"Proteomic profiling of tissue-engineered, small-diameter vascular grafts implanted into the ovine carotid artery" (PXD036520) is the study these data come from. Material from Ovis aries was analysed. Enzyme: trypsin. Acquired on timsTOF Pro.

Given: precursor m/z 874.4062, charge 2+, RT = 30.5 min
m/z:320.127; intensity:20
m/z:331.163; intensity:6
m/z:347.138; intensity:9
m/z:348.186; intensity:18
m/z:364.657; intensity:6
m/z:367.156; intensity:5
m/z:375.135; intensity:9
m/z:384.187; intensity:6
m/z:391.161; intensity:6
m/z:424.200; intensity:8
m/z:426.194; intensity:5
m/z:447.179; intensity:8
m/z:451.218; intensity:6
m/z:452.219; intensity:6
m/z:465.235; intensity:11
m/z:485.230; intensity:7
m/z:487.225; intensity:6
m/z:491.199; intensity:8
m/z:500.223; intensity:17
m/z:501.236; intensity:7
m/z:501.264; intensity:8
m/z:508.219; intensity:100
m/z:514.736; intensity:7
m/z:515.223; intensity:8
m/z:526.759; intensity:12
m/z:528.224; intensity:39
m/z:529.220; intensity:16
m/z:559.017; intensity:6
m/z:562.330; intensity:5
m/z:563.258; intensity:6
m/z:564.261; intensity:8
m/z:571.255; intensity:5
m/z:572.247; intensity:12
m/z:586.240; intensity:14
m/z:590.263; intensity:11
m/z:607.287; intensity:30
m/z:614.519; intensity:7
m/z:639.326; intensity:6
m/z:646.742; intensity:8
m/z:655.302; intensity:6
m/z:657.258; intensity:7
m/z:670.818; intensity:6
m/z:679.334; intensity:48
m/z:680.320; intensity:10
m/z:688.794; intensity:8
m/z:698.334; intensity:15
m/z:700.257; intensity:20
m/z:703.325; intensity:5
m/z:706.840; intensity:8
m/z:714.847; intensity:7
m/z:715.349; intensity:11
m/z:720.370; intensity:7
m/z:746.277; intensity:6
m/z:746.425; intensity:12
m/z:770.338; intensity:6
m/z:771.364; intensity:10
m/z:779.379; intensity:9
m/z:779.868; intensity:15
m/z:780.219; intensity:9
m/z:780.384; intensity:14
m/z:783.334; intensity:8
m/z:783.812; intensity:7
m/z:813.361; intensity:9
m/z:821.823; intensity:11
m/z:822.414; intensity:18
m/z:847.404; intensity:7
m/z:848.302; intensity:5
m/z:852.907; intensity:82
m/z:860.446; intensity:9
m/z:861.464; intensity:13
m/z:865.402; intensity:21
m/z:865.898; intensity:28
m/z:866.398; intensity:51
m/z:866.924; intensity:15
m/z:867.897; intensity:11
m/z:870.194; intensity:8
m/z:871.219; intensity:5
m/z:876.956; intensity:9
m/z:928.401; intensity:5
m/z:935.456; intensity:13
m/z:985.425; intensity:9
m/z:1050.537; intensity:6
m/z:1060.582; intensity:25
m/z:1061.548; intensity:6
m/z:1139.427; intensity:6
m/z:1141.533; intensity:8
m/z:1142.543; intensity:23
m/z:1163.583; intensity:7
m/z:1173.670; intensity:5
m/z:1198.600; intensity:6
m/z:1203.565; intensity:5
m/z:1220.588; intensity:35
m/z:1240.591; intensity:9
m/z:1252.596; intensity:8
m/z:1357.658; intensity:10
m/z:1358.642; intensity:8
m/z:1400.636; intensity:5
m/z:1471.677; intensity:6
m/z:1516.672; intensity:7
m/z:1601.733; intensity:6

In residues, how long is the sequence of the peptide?
Residues: 15.

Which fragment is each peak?
348.186 is y3 +NSK | 508.219 is y4 +C(cam) | 607.287 is y5 +V | 720.370 is y6 +I | 935.456 is y8 +NT | 1163.583 is y10 +DI | 1220.588 is y11 +G | 1357.658 is y12 +H | 679.334 is y12++ | 714.847 is y13++ +A | 779.379 is y14++ +E | 320.127 is b2 +(carb)-FE | 391.161 is b3 +A | 528.224 is b4 +H | 700.257 is b6 +GD | 813.361 is b7 +I | 1141.533 is b10 +NTI | 1240.591 is b11 +V | 1400.636 is b12 +C(cam) | 1601.733 is b14 +NS | 331.163 is y3-NH3 | 491.199 is y4-NH3 | 590.263 is y5-NH3 | 1203.565 is y11-NH3 | 670.818 is y12-NH3++ | 500.223 is a4 | 865.402 is prec-H2O++ | 865.898 is prec-NH3++ | 715.349 is y13++ 13C | 866.398 is prec-NH3++ 13C

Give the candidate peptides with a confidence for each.
(carb)-FEAHGDINTIVC(cam)NSK
Reliability: 0.85
Competing matches: something unlisted 0.15

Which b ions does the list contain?
b2, b3, b4, b6, b7, b10, b11, b12 and b14.

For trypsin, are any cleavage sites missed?
Zero.